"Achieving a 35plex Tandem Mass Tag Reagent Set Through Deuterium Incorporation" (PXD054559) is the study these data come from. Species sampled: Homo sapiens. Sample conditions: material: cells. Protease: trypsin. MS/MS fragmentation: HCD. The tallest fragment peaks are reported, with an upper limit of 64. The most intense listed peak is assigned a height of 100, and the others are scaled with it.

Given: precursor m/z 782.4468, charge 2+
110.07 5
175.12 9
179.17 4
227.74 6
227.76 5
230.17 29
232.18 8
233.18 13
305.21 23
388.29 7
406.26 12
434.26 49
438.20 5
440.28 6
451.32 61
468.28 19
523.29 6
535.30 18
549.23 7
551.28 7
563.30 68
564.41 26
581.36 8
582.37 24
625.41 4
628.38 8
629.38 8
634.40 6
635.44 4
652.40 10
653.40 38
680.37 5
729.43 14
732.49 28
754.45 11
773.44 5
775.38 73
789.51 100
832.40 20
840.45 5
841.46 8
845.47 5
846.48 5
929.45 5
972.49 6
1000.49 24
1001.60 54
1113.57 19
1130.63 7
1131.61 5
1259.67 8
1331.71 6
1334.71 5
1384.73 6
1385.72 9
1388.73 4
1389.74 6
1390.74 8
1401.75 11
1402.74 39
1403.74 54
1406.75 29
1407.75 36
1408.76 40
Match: (+304.21)-EEPDGPALK(+304.21)
Estimated confidence: 0.99
Formula: C57[13C]14H116N12[15N]4O22
Theoretical neutral mass: 1562.8801 Da
Precursor error: -0.7 ppm
Bond coverage: 7 of 8
Residues whose order the peaks leave open: P3-D4
Ions assigned:
- y1, 451.32
- y2, 564.41
- y3, 635.44
- y4, 732.49
- y5, 789.51
- y7, 1001.60
- y8, 1130.63
- b1, 434.26
- b2, 563.30
- b4, 775.38
- b5, 832.40
- b6, 929.45
- b7, 1000.49
- b8, 1113.57
- a1, 406.26
- a2, 535.30
- a7, 972.49
- parent-H2O++, 773.44
- internal PDGPA, 438.20
- internal PDGPAL, 551.28
- cleaved tag, 305.21